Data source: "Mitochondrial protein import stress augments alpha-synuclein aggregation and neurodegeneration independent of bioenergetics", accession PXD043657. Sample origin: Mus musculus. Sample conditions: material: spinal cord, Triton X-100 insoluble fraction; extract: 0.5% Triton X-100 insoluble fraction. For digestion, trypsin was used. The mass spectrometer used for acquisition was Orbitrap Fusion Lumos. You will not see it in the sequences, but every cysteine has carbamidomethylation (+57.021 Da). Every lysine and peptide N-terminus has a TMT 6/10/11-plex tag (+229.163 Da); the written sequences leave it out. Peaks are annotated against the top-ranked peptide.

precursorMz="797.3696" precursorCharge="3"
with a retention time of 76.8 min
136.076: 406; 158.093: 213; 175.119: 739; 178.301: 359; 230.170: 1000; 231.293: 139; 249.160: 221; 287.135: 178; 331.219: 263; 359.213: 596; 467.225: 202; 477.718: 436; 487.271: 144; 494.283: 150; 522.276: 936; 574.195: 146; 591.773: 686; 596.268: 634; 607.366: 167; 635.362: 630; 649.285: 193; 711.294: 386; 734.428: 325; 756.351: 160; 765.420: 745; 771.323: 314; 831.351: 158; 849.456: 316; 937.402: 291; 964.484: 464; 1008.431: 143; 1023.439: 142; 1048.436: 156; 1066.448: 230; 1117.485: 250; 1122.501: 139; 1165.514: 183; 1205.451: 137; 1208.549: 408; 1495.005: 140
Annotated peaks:
| m/z | ion |
|---|---|
| 175.119 | y1 |
| 467.225 | y3 |
| 596.268 | y4 |
| 711.294 | y5 |
| 477.718 | y7^2+ |
| 591.773 | y9^2+ |
| 649.285 | y10^2+ |
| 771.323 | y12^2+ |
| 359.213 | b1 |
| 522.276 | b2 |
| 635.362 | b3 |
| 734.428 | b4 |
| 849.456 | b5 |
| 964.484 | b6 |
| 1208.549 | b8 |
| 158.093 | y1-NH3 |
| 287.135 | y2-NH3 |
| 937.402 | y7-NH3 |
| 1066.448 | y8-NH3 |
| 1165.514 | y9-NH3 |
| 331.219 | a1 |
| 494.283 | a2 |
| 607.366 | a3 |
| 136.076 | Y immonium |
| 230.170 | cleaved tag |
Rank 1: EYIVDDEDVESRDEYER - 0.99
Molecular formula: C98[13C]4H153N24[15N]O41; Theoretical neutral mass: 2389.0760 Da; Mass error: +4.6 ppm; Matched intensity: 77%; Bond coverage: 13 of 16; Protein match: Regulating synaptic membrane exocytosis protein 2 (Rims2, Q9EQZ7); Protein positions: 346-362; Species: Mus musculus; Precursor neutral mass: 2389.087 Da